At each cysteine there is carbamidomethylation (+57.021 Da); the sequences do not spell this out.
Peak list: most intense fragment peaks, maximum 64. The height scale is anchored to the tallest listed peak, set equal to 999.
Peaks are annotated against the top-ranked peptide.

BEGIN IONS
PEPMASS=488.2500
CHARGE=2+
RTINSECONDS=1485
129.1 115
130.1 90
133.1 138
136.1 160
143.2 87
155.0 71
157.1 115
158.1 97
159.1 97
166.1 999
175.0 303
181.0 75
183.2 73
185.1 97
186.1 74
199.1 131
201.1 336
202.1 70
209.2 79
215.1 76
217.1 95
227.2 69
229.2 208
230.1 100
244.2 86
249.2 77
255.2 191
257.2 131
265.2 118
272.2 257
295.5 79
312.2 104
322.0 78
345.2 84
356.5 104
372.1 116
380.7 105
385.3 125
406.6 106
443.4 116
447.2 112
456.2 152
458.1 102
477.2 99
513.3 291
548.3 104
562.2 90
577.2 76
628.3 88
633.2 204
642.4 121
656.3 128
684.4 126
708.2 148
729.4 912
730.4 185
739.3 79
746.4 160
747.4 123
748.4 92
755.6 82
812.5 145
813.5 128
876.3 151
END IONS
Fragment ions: 175.0: y1; 272.2: y2; 385.3: y3; 513.3: y4; 257.2: y4²⁺; 642.4: y5; 729.4: y6; 876.3: y7; 157.1: y1-H2O; 255.2: y2-NH3; 730.4: y6 M+1
Leading candidate: VM[Oxidation]SEQLPR
How sure: confident, 99%
Precursor error: -0.1 ppm | Cleavages seen: 7 of 7 | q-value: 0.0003 | From protein: Short-chain dehydrogenase/reductase SDR (MSMEG_2019, A0QTZ4) | Organism: Mycolicibacterium smegmatis | Measured neutral mass: 974.485 Da | Stretches of unproven order: none

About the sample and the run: Taxonomy: Mycolicibacterium smegmatis. Recorded for this sample: material: whole cells; medium: Middlebrook 7H9; time: mid-exponential phase (OD600 0.8); genotype: nagA deletion mutant. The sample was digested using trypsin. Data acquired on Orbitrap Fusion. Fragments were measured at unit resolution, so match them within 0.5 m/z.